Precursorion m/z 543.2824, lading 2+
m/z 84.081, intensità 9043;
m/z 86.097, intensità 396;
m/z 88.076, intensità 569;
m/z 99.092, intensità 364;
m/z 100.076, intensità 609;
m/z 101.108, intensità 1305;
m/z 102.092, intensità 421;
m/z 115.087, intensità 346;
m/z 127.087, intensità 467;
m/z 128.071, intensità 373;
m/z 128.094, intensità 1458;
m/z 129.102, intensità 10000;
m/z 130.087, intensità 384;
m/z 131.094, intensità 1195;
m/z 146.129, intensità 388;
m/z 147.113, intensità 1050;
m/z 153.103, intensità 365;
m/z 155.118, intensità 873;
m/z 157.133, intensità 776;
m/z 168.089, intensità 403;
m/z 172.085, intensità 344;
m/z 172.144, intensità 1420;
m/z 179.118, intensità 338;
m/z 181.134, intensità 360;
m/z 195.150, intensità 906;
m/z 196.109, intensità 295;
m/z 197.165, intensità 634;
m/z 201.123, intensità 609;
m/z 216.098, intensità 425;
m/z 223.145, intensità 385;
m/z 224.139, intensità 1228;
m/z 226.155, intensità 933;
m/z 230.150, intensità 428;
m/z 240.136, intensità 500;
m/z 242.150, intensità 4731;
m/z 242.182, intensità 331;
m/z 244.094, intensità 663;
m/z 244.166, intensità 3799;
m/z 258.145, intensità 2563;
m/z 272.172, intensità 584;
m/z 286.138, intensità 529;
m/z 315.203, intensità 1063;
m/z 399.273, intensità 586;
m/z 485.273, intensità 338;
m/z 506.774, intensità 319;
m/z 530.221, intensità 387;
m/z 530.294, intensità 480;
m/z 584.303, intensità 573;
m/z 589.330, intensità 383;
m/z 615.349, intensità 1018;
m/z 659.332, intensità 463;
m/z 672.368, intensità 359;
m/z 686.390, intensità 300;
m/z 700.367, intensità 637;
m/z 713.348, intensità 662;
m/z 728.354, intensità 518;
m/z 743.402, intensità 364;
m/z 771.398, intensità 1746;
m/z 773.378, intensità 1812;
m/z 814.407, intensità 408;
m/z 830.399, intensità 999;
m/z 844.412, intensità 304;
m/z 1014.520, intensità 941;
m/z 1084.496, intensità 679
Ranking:
* SLNAQEQAPK [90%]
Mods: none; Molecular formula: C45H76N14O17; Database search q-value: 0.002; Protein: Polyphosphatidylinositol phosphatase INP52 (INP52, P50942); Species: Saccharomyces cerevisiae; Observed mass: 1084.550 Da
Fragment matches: 84.08 [imm(K-NH3)] | 86.10 [imm(L/I)] | 101.11 [imm(K)] | 129.10 [y1-H2O] | 130.09 [y1-NH3] | 147.11 [y1] | 201.12 [b2] | 226.16 [y2-H2O] | 244.17 [y2] | 315.20 [y3] | 700.37 [y6] | 771.40 [y7]

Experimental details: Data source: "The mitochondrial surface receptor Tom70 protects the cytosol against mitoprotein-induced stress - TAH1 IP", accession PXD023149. The material is from Saccharomyces cerevisiae. Conditions of this sample: material: cell lysate; extract: GFP-Trap immunoprecipitate. Cleavage enzyme: trypsin. MS used: Q Exactive HF. Note that fragments of known charge are reported as if singly charged.